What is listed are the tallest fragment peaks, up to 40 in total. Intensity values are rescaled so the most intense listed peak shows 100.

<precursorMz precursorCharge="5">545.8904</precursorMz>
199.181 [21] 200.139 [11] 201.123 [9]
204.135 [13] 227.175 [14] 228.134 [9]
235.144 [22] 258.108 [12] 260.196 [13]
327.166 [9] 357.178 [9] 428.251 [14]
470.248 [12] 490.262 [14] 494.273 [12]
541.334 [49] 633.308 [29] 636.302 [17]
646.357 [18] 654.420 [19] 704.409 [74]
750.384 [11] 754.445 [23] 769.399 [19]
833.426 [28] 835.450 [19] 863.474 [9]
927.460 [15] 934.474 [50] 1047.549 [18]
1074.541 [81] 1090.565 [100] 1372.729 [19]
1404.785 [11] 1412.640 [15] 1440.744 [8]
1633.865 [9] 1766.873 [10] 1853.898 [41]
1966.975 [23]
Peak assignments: 260.196 [y2] | 200.139 [b2] | 428.251 [b4] | 541.334 [b5] | 654.420 [b6] | 1966.975 [b17] | 1853.898 [y15-H2O] | 927.460 [y15-H2O²⁺]
Match: KADLLIISDNPH(cam)QMDAFKLEEIK [unlikely, 20%] / KADLLIISDNPHQMDAFK(cam)LEEIK [unlikely, 10%] / KADLLIISDNPHQM(cam)DAFKLEEIK [unlikely, 5%]

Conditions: The sample under study is from Nematostella vectensis. Proteolysis was carried out with trypsin. Instrument used: Q Exactive. Note that fragments of known charge are reported as if singly charged.